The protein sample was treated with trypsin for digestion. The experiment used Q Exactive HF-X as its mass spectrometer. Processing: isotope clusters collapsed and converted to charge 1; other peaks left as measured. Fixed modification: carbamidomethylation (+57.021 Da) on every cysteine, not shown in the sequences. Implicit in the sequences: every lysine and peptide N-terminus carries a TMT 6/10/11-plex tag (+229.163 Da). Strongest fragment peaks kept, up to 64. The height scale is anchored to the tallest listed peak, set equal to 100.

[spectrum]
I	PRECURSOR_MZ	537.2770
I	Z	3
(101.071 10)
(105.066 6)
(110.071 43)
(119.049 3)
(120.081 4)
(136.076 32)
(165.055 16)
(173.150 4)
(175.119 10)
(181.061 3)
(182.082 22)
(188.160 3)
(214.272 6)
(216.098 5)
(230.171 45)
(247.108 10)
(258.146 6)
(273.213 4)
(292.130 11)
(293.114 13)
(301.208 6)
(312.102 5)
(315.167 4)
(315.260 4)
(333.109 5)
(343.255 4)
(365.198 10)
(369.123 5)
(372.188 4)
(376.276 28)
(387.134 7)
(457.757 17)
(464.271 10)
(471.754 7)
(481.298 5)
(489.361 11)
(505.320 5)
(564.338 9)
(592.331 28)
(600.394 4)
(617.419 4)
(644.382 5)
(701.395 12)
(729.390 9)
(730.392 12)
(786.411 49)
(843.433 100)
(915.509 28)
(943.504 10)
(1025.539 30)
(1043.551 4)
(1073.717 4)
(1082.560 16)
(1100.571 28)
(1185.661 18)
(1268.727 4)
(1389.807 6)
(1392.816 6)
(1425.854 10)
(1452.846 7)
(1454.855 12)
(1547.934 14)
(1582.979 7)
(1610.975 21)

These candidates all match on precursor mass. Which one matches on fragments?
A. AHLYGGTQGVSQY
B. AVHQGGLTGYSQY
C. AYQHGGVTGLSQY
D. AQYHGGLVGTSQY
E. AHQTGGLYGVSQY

C fits best.

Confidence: secure, 99%
Peaks accounted for: 182.082 is y1 +Y, 301.208 is b1 +A, 464.271 is b2 +Y, 592.331 is b3 +Q, 729.390 is b4 +H, 365.198 is b4²⁺, 786.411 is b5 +G, 843.433 is b6 +G, 471.754 is b7²⁺ +V, 1043.551 is b8 +T, 1100.571 is b9 +G, 292.130 is y2-H2O, 293.114 is y2-NH3, 1025.539 is b8-H2O, 1082.560 is b9-H2O, 273.213 is a1, 564.338 is a3, 701.395 is a4, 216.098 is internal SQ, 258.146 is internal GVT, 315.167 is internal GGVT, 101.071 is imm. Q, 110.071 is imm. H, 136.076 is imm. Y, 230.171 is whole tag